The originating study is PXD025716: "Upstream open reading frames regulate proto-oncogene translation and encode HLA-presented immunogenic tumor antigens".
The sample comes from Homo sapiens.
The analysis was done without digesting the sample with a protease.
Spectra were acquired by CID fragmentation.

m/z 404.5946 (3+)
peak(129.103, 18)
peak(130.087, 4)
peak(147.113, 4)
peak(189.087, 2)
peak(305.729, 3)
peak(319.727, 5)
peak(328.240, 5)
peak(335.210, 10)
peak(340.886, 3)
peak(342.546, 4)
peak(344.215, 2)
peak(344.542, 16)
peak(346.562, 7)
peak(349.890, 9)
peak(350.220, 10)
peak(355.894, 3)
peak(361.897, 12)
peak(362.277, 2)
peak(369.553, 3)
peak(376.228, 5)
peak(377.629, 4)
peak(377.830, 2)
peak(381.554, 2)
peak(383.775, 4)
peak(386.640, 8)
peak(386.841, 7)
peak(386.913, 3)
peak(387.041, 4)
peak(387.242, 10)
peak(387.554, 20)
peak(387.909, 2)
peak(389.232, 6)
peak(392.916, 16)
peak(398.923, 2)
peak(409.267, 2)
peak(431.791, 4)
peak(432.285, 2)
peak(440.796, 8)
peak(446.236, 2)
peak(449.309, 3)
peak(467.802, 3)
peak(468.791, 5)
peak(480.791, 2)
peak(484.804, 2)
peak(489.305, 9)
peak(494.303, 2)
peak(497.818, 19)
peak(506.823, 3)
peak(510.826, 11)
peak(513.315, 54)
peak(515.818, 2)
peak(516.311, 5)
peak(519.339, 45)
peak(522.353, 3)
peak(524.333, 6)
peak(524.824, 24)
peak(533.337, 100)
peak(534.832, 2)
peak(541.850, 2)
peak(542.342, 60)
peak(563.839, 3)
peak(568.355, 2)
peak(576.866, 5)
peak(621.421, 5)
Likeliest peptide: RRIIVKNNAK
Conf.: confident, 99%
Explained intensity: 36% | Bond coverage: 5 of 9 | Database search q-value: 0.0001 | Stretches of unproven order: R1-V5
Peak labels:
peak(129.103, 18) [y1-H2O]
peak(130.087, 4) [y1-NH3]
peak(147.113, 4) [y1]
peak(189.087, 2) [none]
peak(305.729, 3) [none]
peak(319.727, 5) [b5^2]
peak(328.240, 5) [none]
peak(335.210, 10) [none]
peak(340.886, 3) [none]
peak(342.546, 4) [none]
peak(344.215, 2) [none]
peak(344.542, 16) [none]
peak(346.562, 7) [none]
peak(349.890, 9) [none]
peak(350.220, 10) [none]
peak(355.894, 3) [none]
peak(361.897, 12) [none]
peak(362.277, 2) [none]
peak(369.553, 3) [none]
peak(376.228, 5) [none]
peak(377.629, 4) [none]
peak(377.830, 2) [none]
peak(381.554, 2) [none]
peak(383.775, 4) [b6^2]
peak(386.640, 8) [none]
peak(386.841, 7) [none]
peak(386.913, 3) [none]
peak(387.041, 4) [none]
peak(387.242, 10) [none]
peak(387.554, 20) [none]
peak(387.909, 2) [none]
peak(389.232, 6) [none]
peak(392.916, 16) [none]
peak(398.923, 2) [precursor-NH3^3]
peak(409.267, 2) [b3-NH3]
peak(431.791, 4) [b7-H2O^2]
peak(432.285, 2) [b7-NH3^2]
peak(440.796, 8) [b7^2]
peak(446.236, 2) [y4]
peak(449.309, 3) [none]
peak(467.802, 3) [none]
peak(468.791, 5) [none]
peak(480.791, 2) [none]
peak(484.804, 2) [none]
peak(489.305, 9) [b8-NH3^2]
peak(494.303, 2) [none]
peak(497.818, 19) [b8^2]
peak(506.823, 3) [none]
peak(510.826, 11) [none]
peak(513.315, 54) [none]
peak(515.818, 2) [none]
peak(516.311, 5) [none]
peak(519.339, 45) [none]
peak(522.353, 3) [b4-NH3]
peak(524.333, 6) [b9-H2O^2]
peak(524.824, 24) [b9-NH3^2]
peak(533.337, 100) [b9^2]
peak(534.832, 2) [none]
peak(541.850, 2) [none]
peak(542.342, 60) [none]
peak(563.839, 3) [none]
peak(568.355, 2) [none]
peak(576.866, 5) [none]
peak(621.421, 5) [b5-NH3]